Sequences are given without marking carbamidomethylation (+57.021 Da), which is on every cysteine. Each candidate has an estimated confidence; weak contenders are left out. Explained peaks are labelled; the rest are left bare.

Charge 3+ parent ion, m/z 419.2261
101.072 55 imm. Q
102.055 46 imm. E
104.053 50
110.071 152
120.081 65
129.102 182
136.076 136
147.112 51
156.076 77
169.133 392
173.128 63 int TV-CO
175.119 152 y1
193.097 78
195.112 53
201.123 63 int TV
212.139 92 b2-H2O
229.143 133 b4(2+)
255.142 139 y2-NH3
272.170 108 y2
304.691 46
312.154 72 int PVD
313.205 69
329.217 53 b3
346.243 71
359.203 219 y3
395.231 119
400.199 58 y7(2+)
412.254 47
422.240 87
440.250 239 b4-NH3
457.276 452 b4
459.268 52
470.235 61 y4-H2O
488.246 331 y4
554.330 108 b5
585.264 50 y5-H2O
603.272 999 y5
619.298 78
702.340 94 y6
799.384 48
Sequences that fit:
#1 KTVQPVDESPR (confidence 99%)
PTMs: none | Chemical formula: C53H90N16O19 | From protein: glucose-1-phosphate adenylyltransferase (AXG93_4080s1120, A0A176VWH1) | Precursor neutral mass: 1254.656 Da

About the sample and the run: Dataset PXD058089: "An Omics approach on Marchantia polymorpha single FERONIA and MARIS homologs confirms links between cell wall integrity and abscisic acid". Species: Marchantia polymorpha. Protease for the digest: trypsin. Note that the data were acquired on Q Exactive Plus with HCD fragmentation.